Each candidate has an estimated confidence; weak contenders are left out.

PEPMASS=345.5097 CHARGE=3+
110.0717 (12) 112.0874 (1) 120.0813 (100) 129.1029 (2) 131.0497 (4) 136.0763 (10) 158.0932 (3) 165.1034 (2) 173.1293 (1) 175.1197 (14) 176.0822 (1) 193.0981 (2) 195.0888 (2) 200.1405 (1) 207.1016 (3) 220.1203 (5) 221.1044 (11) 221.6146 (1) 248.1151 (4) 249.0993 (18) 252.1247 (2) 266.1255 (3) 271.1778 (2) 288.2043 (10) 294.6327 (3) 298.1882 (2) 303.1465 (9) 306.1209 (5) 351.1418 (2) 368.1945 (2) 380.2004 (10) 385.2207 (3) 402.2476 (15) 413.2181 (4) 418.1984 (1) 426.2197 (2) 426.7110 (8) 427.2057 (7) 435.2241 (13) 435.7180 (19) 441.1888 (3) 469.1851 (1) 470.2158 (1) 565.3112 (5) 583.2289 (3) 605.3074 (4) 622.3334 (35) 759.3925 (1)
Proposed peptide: FQHGYNLR
Confidence: 99%
Modified residues: none
Theoretical neutral mass: 1033.5094 Da
Matched intensity: 68%
Cleavages seen: 6 of 7
Neutral mass: 1033.507 Da
Annotation:
110.0717 (12) [imm(H)] 112.0874 (1) [imm(R-NH3)] 120.0813 (100) [imm(F)] 129.1029 (2) [unassigned] 131.0497 (4) [unassigned] 136.0763 (10) [imm(Y)] 158.0932 (3) [y_1-NH3] 165.1034 (2) [unassigned] 173.1293 (1) [unassigned] 175.1197 (14) [y_1] 176.0822 (1) [unassigned] 193.0981 (2) [unassigned] 195.0888 (2) [int HG] 200.1405 (1) [unassigned] 207.1016 (3) [b_3++] 220.1203 (5) [unassigned] 221.1044 (11) [unassigned] 221.6146 (1) [unassigned] 248.1151 (4) [unassigned] 249.0993 (18) [unassigned] 252.1247 (2) [unassigned] 266.1255 (3) [int QH] 271.1778 (2) [y_2-NH3] 288.2043 (10) [y_2] 294.6327 (3) [unassigned] 298.1882 (2) [unassigned] 303.1465 (9) [unassigned] 306.1209 (5) [unassigned] 351.1418 (2) [unassigned] 368.1945 (2) [unassigned] 380.2004 (10) [y_6++] 385.2207 (3) [y_3-NH3] 402.2476 (15) [y_3] 413.2181 (4) [unassigned] 418.1984 (1) [unassigned] 426.2197 (2) [unassigned] 426.7110 (8) [unassigned] 427.2057 (7) [unassigned] 435.2241 (13) [unassigned] 435.7180 (19) [y_7-NH3++] 441.1888 (3) [unassigned] 469.1851 (1) [unassigned] 470.2158 (1) [b_4] 565.3112 (5) [y_4] 583.2289 (3) [unassigned] 605.3074 (4) [y_5-NH3] 622.3334 (35) [y_5] 759.3925 (1) [y_6]

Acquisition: Digestion of the proteins employed trypsin. MS2 spectra: HCD, acquired on Orbitrap Fusion.